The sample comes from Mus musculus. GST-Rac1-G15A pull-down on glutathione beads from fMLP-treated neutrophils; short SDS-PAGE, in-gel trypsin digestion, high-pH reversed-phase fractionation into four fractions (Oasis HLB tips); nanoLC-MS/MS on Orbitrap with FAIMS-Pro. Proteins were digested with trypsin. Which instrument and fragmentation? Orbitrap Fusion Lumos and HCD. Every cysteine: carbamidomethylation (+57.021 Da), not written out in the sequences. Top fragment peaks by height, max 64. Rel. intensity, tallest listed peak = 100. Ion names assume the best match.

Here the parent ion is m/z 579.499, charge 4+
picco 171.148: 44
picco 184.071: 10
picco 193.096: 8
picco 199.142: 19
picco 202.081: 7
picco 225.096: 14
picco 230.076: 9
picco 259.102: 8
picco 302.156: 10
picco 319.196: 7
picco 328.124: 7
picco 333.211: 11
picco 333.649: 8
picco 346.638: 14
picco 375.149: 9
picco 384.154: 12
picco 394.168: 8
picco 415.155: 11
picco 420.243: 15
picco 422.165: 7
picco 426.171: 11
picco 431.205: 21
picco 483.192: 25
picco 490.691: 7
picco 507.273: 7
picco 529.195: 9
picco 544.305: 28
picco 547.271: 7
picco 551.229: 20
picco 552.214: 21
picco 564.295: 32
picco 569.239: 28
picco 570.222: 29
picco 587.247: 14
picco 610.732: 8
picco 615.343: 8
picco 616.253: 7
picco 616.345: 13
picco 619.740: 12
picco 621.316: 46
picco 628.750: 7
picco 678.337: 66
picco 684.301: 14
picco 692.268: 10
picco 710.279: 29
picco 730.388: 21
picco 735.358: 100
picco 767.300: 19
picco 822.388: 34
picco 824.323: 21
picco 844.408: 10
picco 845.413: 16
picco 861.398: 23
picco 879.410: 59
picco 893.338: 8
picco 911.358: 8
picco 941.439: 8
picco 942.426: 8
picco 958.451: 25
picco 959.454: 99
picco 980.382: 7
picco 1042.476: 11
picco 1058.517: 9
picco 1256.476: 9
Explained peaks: {"333.211": "y(3) +SVK", "420.243": "y(4) +S", "507.273": "y(5) +S", "564.295": "y(6) +G", "621.316": "y(7) +G", "678.337": "y(8) +G", "735.358": "y(9) +G", "822.388": "y(10) +S", "879.410": "y(11) +G", "1042.476": "y(12) +Y", "225.096": "b(2) +HS", "426.171": "b(5) +SGG", "483.192": "b(6) +G", "570.222": "b(7) +S", "547.271": "y(6)-NH3", "302.156": "y(7)-H2O²⁺", "861.398": "y(11)-H2O", "431.205": "y(11)-H2O²⁺", "552.214": "b(7)-H2O", "710.279": "b(8)-NH3", "767.300": "b(9)-NH3", "384.154": "b(9)-NH3²⁺", "824.323": "b(10)-NH3", "911.358": "b(11)-NH3", "1256.476": "b(16)-NH3", "184.071": "int SGG-H2O", "202.081": "int SGG", "259.102": "int SGGG"}
Shortlist:
1. HSSGGGSR[Deamidated]GGSSSGGGYGSGGGGSSSVK (0.90)
Mods: citrullination on R8; Formula: C88H139N33O41; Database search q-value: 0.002; Order taken from the database: H1-S2, S3-G5, R8-G16, S26-K28